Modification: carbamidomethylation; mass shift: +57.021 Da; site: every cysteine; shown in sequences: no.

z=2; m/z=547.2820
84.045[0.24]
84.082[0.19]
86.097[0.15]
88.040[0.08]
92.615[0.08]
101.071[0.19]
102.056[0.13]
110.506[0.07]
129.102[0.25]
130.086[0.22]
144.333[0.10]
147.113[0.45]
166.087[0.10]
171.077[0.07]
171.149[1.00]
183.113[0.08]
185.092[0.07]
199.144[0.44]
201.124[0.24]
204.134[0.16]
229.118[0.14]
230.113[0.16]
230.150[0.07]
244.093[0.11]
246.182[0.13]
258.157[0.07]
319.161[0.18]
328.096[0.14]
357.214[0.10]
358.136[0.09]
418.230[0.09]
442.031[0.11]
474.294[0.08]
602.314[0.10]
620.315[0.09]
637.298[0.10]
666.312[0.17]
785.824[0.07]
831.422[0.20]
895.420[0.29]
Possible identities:
* VVTQTM[Oxidation]VN[Deamidated]GK, probability 99%
Theoretical neutral mass: 1092.5485 Da
Source protein: Si:ch211-243g18.2 (si:ch211-243g18.2, A0A671XZM5)
Neutral mass: 1092.549 Da
Assignments:
- Imm-Q-NH3, 84.045
- Imm-K-NH3, 84.082
- Imm-Q, 101.071
- y1-H2O, 129.102
- y1-NH3, 130.086
- y1, 147.113
- a2, 171.149
- int. VT-H2O, 183.113
- b2, 199.144
- int. VT, 201.124
- y2, 204.134
- int. TQ, 230.113
- y3, 319.161
- y4, 418.230
- y6-CH4SO, 602.314
- y6, 666.312
- y8-CH4SO, 831.422
- y8, 895.420

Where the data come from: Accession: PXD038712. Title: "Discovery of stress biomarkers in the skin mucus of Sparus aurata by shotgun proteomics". The sample was prepared from Sparus aurata. Conditions of this sample: material: skin mucus; treatment: hypoxia. The digest was prepared with trypsin. Acquired on Q Exactive.